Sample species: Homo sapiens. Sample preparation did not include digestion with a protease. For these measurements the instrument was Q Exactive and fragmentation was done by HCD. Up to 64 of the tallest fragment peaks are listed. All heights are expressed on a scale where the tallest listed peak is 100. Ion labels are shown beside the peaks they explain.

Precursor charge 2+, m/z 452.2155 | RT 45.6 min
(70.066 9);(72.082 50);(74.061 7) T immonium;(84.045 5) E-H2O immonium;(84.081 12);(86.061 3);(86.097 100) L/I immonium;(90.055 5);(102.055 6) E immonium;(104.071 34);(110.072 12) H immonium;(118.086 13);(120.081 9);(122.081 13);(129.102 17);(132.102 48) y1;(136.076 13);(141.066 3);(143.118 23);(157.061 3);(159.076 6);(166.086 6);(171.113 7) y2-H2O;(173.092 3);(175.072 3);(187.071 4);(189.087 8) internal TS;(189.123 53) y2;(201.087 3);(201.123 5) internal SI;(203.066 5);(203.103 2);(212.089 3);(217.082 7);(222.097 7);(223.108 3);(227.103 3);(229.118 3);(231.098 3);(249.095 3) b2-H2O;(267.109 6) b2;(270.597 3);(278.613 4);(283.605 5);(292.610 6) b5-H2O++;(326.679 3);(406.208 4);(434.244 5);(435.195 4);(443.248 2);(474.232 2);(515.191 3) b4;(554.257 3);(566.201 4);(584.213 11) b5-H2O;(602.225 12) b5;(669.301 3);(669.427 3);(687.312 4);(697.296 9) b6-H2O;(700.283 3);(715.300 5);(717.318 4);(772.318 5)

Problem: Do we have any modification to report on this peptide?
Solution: Yes, it carries oxidation on M3.

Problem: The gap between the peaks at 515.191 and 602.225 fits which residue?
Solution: It works out to 87.034, which fits serine (S) (residue mass 87.032).

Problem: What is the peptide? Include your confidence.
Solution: HEM(+15.99)TSIGL - confident, 99%

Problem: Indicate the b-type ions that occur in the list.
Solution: b2, b4 and b5.

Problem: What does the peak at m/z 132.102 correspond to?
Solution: You are looking at y1 at m/z 132.102, which corresponds to the last residue (L), charge 1+.